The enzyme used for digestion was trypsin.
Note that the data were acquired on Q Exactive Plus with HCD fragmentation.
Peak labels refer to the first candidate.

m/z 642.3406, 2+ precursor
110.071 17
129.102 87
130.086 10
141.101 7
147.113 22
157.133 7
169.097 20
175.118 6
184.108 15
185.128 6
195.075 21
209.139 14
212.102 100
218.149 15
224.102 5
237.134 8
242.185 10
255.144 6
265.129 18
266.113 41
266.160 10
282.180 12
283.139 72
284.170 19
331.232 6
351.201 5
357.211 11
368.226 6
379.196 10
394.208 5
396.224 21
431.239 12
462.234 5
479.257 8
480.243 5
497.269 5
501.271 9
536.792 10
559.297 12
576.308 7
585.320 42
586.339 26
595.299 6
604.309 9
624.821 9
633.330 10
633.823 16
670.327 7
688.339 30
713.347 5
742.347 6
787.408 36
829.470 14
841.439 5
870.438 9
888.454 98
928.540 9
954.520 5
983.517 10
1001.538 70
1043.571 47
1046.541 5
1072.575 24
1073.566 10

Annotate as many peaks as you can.
147.113  y1
284.170  y2
431.239  y3
559.297  y4
688.339  y5
787.408  y6
394.208  y6^2
888.454  y7
1001.538  y8
501.271  y8^2
1072.575  y9
536.792  y9^2
585.320  y10^2
212.102  b2
283.139  b3
396.224  b4
497.269  b5
129.102  y1-H2O
130.086  y1-NH3
266.160  y2-H2O
670.327  y5-H2O
870.438  y7-H2O
576.308  y10-H2O^2
195.075  b2-NH3
265.129  b3-H2O
266.113  b3-NH3
379.196  b4-NH3
479.257  b5-H2O
480.243  b5-NH3
184.108  a2
255.144  a3
368.226  a4
633.330  precursor-H2O^2
633.823  precursor-NH3^2
141.101  internal-PA-CO
157.133  internal-AL-CO
169.097  internal-PA
185.128  internal-AL
282.180  internal-PAL
110.071  immonium H

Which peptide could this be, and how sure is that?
{"NPALTVEQFHK": 0.99}
Likely also present: LKDVEQQILAK [z=2] - y2 218.149, b2 242.185, y3 331.232, b3 357.211, y7 829.470, b7 841.439, y8 928.540, b8 954.520, y9 1043.571